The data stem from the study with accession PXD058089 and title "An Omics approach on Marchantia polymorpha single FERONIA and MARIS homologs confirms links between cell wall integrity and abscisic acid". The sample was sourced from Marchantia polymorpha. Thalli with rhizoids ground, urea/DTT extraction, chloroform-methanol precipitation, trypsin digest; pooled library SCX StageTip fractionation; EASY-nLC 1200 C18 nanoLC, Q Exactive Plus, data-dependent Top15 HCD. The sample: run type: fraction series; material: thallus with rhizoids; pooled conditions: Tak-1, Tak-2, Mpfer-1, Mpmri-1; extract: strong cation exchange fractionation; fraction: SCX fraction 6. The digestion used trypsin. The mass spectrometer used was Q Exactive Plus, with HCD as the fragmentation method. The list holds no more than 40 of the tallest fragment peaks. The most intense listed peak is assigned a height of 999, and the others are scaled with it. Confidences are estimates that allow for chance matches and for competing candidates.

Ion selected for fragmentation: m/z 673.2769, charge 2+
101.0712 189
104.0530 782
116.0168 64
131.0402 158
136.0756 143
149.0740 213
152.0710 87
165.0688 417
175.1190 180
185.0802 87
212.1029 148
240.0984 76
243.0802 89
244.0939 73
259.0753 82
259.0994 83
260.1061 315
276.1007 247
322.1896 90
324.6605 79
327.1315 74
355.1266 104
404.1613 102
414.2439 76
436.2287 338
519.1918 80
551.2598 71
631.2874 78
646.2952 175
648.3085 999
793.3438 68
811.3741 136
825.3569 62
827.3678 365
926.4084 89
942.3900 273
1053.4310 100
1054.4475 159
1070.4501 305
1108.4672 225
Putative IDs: unassigned
Measured neutral mass: 1344.539 Da